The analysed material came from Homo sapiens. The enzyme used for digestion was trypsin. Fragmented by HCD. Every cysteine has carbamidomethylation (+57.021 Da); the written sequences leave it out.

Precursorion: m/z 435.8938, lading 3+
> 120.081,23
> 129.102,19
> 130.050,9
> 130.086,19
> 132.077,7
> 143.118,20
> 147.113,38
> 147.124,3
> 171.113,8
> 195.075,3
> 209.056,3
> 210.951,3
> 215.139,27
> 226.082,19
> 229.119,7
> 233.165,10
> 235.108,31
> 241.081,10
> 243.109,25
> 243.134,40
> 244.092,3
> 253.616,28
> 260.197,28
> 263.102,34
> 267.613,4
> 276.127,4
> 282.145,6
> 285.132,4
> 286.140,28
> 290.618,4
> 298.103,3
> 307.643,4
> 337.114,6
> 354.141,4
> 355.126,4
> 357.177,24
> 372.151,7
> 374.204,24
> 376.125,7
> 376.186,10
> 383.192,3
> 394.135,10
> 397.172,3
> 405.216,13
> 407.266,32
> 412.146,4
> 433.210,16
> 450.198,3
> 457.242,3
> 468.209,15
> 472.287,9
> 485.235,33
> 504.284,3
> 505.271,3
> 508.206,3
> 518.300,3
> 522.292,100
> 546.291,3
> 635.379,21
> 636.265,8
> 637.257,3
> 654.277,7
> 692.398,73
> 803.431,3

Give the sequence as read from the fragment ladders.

The 3+ precursor at m/z 435.8938 corresponds to a neutral mass of 1304.660 Da.

Reading the y ions from the C-terminus, with water plus a proton (19.018) as the start:
y1 147.113: +128.095 = K
y2 260.197: +113.084 = L/I
y3 407.266: +147.069 = F
y4 522.292: +115.026 = D
y5 635.379: +113.087 = L/I
y6 692.398: +57.019 = G
Gap from the last y ion to MH+: 613.27 = a gap (residues unknown)

b series, read from the N-terminus, beginning at a proton (1.007):
b2 243.134: +242.127 = maybe E + L/I, or K + N; order not shown
b3 357.177: +114.043 = N
b4 485.235: +128.058 = Q

Between the cleavages of b 485.235 and y 692.398, by the precursor mass: 129.04 = E

What the steps support is [gap 242.127]NQEGLDFLK; they leave the rest open. Mass does not tell L from I, so L stands for either.

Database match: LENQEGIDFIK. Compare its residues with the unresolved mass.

LE accounts for the 242.127 gap (calc. 242.127).
Calculated mass 1304.661 Da; observed 1304.660 Da.

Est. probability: 99%
Peaks accounted for:
m/z 147.113: y1
m/z 260.197: y2
m/z 407.266: y3
m/z 522.292: y4
m/z 635.379: y5
m/z 692.398: y6
m/z 243.134: b2
m/z 357.177: b3
m/z 485.235: b4
m/z 129.102: y1-H2O
m/z 130.086: y1-NH3
m/z 504.284: y4-H2O
m/z 505.271: y4-NH3
m/z 803.431: y7-H2O
m/z 468.209: b4-NH3
m/z 654.277: b6-NH3
m/z 215.139: a2
m/z 457.242: a4
m/z 143.118: internal-GI-CO
m/z 171.113: internal-GI
m/z 226.082: internal-EN-H2O
m/z 229.119: internal-ID
m/z 235.108: internal-DF-CO
m/z 243.109: internal-NQ
m/z 244.092: internal-EN
m/z 263.102: internal-DF
m/z 286.140: internal-GID
m/z 354.141: internal-ENQ-H2O
m/z 372.151: internal-ENQ
m/z 376.186: internal-IDF
m/z 433.210: internal-GIDF
m/z 120.081: immonium F